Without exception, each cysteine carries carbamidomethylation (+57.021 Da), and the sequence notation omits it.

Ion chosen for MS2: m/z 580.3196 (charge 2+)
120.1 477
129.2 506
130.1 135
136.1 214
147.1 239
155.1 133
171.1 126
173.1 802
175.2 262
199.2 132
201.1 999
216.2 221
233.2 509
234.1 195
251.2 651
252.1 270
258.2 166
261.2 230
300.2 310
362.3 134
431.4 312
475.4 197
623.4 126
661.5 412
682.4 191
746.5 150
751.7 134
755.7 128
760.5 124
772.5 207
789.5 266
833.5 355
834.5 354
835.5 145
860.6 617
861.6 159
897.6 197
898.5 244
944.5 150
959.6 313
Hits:
  AEVAQSVNTLK [0.99]
Mods: none
Chemical formula: C49H86N14O18
Intensity explained: 44%
Cleavages seen: 6 of 10
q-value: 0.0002
Measured neutral mass: 1158.625 Da
Residues the ladder does not order: A1-E2, S6-V7, N8-L10
Peak annotations:
ion	m/z
b2	201.1
a2	173.1
y8	860.6
y1-H2O	129.2
y6	661.5
y9	959.6
b3	300.2
y7	789.5
y1	147.1
y7-NH3	772.5
y4	475.4
y8 isotope	861.6

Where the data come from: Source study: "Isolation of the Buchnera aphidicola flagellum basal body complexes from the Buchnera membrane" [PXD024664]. Organism: Buchnera aphidicola str. APS (Acyrthosiphon pisum). Buchnera cells isolated from pea aphids, lysed (lysozyme, EDTA, Triton, DNase), pH 10, 5000g spins, 30,000g pellet in TET buffer; SDS-PAGE bands excised; C18 nanoLC-MS/MS on Orbitrap Fusion, HCD; SEQUEST/Proteome Discoverer. Experimental condition: strain: APS (symbiont of Acyrthosiphon pisum); material: Buchnera cells isolated from pea aphids; host: Acyrthosiphon pisum line LSR1, 4th instar. The protease used was trypsin. The peptides were measured on Orbitrap Fusion. Fragment masses are of low resolution, good to about 0.5 m/z.